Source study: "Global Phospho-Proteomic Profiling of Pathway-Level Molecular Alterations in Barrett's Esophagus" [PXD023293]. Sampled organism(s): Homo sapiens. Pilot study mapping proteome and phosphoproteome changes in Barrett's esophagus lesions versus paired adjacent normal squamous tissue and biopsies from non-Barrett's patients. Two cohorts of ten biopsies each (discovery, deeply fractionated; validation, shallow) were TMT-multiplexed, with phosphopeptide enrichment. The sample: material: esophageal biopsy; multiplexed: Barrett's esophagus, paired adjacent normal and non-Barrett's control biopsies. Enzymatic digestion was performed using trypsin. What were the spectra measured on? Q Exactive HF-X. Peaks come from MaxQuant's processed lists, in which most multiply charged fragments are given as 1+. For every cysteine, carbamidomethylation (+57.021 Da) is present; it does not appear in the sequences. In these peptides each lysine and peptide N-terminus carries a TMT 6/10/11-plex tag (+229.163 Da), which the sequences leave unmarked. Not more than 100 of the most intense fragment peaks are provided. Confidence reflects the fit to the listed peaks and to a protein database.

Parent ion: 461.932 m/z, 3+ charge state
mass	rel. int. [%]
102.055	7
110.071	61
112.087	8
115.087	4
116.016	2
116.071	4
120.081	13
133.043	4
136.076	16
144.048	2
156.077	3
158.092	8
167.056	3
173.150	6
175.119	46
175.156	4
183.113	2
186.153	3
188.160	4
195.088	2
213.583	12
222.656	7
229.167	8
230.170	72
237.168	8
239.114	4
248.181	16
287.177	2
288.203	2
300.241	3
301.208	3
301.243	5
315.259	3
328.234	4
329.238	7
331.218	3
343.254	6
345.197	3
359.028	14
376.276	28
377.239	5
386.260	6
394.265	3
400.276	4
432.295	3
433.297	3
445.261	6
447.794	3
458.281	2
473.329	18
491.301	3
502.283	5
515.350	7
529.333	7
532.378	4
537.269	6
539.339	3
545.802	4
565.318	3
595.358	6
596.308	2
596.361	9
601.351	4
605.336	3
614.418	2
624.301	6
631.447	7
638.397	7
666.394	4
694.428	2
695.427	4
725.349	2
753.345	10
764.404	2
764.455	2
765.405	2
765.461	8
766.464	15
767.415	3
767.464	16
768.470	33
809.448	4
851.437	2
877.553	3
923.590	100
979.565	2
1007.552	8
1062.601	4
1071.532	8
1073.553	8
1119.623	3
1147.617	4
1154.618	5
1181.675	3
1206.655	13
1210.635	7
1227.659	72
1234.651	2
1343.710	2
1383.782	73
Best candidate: FCSEVKR (very likely, 90%)
PTMs: only the fixed ones | Elemental formula: C55[13C]8H104N14[15N]2O16S | Cleavages seen: 6 of 6 | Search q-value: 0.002 | Protein: Cytoplasmic FMR1-interacting protein 2 (CYFIP2, Q96F07) | Residues: 136-142 | Protein's organism: Homo sapiens | Precursor neutral mass: 1382.774 Da | Residues the ladder does not order: none
What each peak is: 175.119 y1 | 532.378 y2 | 631.447 y3 | 1007.552 y6 | 377.239 b1 | 537.269 b2 | 624.301 b3 | 753.345 b4 | 605.336 b6 2+ | 158.092 y1-NH3 | 515.350 y2-NH3 | 614.418 y3-NH3 | 596.308 a3 | 725.349 a4 | 1383.782 prec | 102.055 imm E | 112.087 imm R-NH3 | 120.081 imm F | 133.043 imm C(cam) | 230.170 intact tag